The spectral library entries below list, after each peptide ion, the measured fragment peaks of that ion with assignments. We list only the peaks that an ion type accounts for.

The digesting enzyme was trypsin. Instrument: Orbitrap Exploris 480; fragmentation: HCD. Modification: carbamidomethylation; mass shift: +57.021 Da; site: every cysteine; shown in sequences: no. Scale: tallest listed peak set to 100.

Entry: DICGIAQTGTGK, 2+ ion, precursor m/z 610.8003
101.071 | 5 <immonium Q>
129.102 | 7 <y1-H2O>
130.087 | 3 <y1-NH3>
133.043 | 62 <immonium C(cam)>
143.118 | 3 <int GI-CO>
147.113 | 7 <y1>
171.112 | 2 <int GI>
190.064 | 3 <int CG-CO>
200.103 | 14 <int AQ>
201.123 | 100 <a2>
204.134 | 9 <y2>
218.059 | 22 <int CG>
229.118 | 30 <b2>
242.150 | 2 <int GIA>
305.181 | 5 <y3>
331.143 | 20 <int ICG>
362.203 | 11 <y4>
389.147 | 13 <b3>
402.181 | 5 <int CGIA>
446.169 | 21 <b4>
463.250 | 24 <y5>
487.740 | 4 <y10-H2O²⁺>
488.233 | 6 <y10-NH3²⁺>
496.744 | 21 <y10²⁺>
559.253 | 3 <b5>
573.297 | 4 <y6-H2O>
574.283 | 9 <y6-NH3>
591.308 | 19 <y6>
601.796 | 3 <parent-H2O²⁺>
644.336 | 5 <y7-H2O>
645.315 | 2 <y7-NH3>
662.346 | 94 <y7>
775.424 | 28 <y8>
814.444 | 4 <y9-H2O>
832.451 | 73 <y9>
974.472 | 4 <y10-H2O>
992.481 | 64 <y10>
Est. probability: 0.99

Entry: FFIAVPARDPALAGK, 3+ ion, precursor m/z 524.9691
120.081 | 100 <immonium F>
129.102 | 17 <y1-H2O>
130.086 | 4 <y1-NH3>
147.113 | 9 <y1>
186.125 | 4 <y2-H2O>
204.134 | 12 <y2>
267.149 | 44 <a2>
275.172 | 7 <y3>
295.143 | 18 <b2>
332.199 | 3 <int FIA>
498.285 | 15 <y10²⁺>
556.346 | 7 <y6>
583.339 | 10 <y12²⁺>
639.878 | 20 <y13²⁺>
995.560 | 16 <y10>
Est. probability: 0.99

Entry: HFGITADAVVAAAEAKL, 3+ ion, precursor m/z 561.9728
102.055 | 21 <immonium E>
110.071 | 17 <immonium H>
120.081 | 96 <immonium F>
242.149 | 13 <int VAA>
260.196 | 19 <y2>
272.123 | 10 <int AAE>
331.233 | 13 <y3>
343.159 | 14 <int AAAE>
407.197 | 10 <b8²⁺>
455.238 | 14 <b4>
456.729 | 8 <b9²⁺>
531.312 | 22 <y5>
556.284 | 11 <b5>
602.353 | 40 <y6>
742.352 | 52 <b7>
772.453 | 30 <y8>
813.386 | 100 <b8>
912.455 | 67 <b9>
Est. probability: 0.99

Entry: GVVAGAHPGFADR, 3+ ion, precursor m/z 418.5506
110.071 | 34 <immonium H>
120.081 | 10 <immonium F>
127.087 | 1 <int PG-CO>
129.102 | 100 <a2>
143.117 | 9 <int VA-CO>
155.082 | 2 <int PG>
157.097 | 27 <b2>
171.113 | 3 <int VA>
175.119 | 18 <y1>
181.108 | 2 <int AH-CO>
209.104 | 4 <int AH>
228.135 | 5 <int VAG>
235.119 | 2 <int HP>
256.165 | 7 <b3>
266.123 | 10 <int GAH>
292.143 | 1 <int HPG>
299.171 | 2 <int VAGA>
331.666 | 2 <y6²⁺>
337.161 | 14 <int AGAH>
361.181 | 2 <y3>
391.194 | 3 <y7-H2O²⁺>
400.196 | 5 <y7²⁺>
464.229 | 6 <y9²⁺>
488.216 | 2 <int PGFAD>
499.743 | 15 <y10²⁺>
549.276 | 7 <y11²⁺>
565.274 | 8 <y5>
662.325 | 80 <y6>
799.389 | 6 <y7>
927.445 | 4 <y9>
Est. probability: 0.99